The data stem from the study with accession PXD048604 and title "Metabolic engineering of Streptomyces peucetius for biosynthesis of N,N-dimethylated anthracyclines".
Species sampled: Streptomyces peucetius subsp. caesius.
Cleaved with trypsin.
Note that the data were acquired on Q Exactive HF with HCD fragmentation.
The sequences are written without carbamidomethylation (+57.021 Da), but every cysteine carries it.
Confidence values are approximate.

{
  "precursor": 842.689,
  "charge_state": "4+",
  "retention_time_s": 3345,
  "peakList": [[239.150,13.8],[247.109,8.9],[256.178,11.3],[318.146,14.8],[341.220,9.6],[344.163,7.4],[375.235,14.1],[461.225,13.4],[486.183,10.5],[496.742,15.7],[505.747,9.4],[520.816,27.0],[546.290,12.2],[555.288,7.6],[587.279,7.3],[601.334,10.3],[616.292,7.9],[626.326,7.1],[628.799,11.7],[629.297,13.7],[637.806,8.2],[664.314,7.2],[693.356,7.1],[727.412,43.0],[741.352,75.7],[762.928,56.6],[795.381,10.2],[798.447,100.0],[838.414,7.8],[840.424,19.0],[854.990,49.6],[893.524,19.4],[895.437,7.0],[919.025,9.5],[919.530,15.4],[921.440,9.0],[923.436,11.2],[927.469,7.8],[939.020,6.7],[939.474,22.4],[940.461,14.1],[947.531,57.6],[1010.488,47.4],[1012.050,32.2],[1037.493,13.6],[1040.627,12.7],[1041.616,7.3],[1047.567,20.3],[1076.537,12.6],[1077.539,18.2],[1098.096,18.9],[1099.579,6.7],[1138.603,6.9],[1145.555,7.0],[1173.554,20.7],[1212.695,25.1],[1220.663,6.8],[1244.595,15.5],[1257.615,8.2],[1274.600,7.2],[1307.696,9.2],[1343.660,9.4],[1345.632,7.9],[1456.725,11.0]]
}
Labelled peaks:
y3 +SLR	375.235
y5 +PE	601.334
y9	1040.627
y9^2	520.816
y13^2	727.412
y14^2 +A	762.928
y15^2 +A	798.447
y16^2 +L	854.990
y17^2 +Q	919.025
y18^2 +G	947.531
y19^2 +E	1012.050
y20^2 +A	1047.567
y21^2 +T	1098.096
b2 +VR	256.178
b5 +PSD	555.288
b6 +A	626.326
b7 +D	741.352
b8 +P	838.414
b10 +TA	1010.488
b10^2	505.747
b11 +Y	1173.554
b11^2	587.279
b12 +T	1274.600
b12^2	637.806
b13 +A	1345.632
y18-NH3^2	939.020
b2-NH3	239.150
b9-H2O	921.440
b9-H2O^2	461.225
b10-H2O^2	496.742
b12-H2O^2	628.799
b12-NH3^2	629.297
b13-H2O^2	664.314
a11	1145.555
internal-PSDAD	486.183
y17^2 iso1	919.530
Best hit: VRPSDADPTAYTAEGQLAAGQIDAIVRPESLR (prob. 0.99)
PTMs: none
Chemical formula: C144H235N43O50
Bond coverage: 18 of 31